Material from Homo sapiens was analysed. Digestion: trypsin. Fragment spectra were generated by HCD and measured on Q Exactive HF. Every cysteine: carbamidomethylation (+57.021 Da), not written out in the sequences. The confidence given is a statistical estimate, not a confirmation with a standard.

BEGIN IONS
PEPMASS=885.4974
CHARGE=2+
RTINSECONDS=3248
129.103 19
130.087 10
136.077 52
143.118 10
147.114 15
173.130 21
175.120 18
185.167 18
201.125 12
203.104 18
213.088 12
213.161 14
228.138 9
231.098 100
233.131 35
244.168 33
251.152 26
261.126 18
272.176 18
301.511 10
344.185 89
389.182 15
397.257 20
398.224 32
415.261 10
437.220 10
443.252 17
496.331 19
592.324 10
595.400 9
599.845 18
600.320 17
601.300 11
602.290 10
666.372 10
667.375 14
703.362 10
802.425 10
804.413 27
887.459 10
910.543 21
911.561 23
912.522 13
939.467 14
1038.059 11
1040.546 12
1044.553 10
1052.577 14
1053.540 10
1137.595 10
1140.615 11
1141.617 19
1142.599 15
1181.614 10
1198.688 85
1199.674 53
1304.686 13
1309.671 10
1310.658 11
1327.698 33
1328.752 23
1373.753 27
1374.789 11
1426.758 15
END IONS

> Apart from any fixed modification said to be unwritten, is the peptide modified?
None to report.

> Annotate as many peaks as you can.
y1 +K 147.114 | y3 +HL 397.257 | y4 +V 496.331 | y5 +V 595.400 | y10 1198.688 | y10^2 599.845 | b2 +TE 231.098 | b3 +L 344.185 | b4 +V 443.252 | b12 1373.753 | y1-H2O 129.103 | y1-NH3 130.087 | b2-H2O 213.088 | a2 203.104 | imm(Y) 136.077

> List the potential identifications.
{"TELVEPTEYLVVHLK": "99%"}